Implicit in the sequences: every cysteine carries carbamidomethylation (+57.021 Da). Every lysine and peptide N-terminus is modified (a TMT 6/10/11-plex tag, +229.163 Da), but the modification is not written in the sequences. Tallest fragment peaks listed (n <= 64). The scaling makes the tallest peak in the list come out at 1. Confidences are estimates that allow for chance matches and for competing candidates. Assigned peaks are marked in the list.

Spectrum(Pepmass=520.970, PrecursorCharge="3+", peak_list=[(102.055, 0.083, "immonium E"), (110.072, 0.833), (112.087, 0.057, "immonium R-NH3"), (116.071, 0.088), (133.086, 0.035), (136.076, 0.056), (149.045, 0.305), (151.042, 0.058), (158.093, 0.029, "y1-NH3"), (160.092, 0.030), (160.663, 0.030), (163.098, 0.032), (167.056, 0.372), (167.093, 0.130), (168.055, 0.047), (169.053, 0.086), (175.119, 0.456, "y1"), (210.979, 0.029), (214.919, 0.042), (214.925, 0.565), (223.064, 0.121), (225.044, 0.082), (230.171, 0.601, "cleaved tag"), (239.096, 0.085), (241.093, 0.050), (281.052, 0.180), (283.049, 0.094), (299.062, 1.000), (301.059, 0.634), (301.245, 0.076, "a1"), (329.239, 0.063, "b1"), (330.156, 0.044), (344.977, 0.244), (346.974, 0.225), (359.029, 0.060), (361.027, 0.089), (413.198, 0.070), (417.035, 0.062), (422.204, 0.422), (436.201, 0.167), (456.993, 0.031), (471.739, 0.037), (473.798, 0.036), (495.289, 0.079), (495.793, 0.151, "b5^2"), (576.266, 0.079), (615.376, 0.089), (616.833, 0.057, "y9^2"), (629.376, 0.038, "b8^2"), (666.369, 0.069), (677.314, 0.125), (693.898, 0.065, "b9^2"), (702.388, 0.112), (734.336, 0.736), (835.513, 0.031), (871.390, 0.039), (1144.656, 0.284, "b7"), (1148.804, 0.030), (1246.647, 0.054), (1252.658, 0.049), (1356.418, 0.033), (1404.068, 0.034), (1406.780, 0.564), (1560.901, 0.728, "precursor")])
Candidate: VKCSGPGLER
Posterior probability: 0.90
Mods: only the fixed ones; Theoretical neutral mass: 1559.8859 Da; Intensity explained: 24%; Backbone bonds with an ion: 5 of 9; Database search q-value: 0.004; Source protein: Filamin-A (FLNA, P21333); Species: Homo sapiens; Order not shown by the fragments: K2-G5, P6-G7

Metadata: The sample is from Homo sapiens. Conditions of this sample: strain: iPSC line with NKX2-1 GFP and SFTPC tdTomato reporters; material: iPSC-derived alveolar epithelial type 2 cells; genotype: doxycycline-inducible KRAS G12D in AAVS1; extract: whole proteome; tmt mix: doxycycline vs vehicle. Protease used: trypsin. Instrument: Q Exactive HF-X. Multiply charged fragments may be listed at their singly charged m/z, since the data were charge-deconvoluted.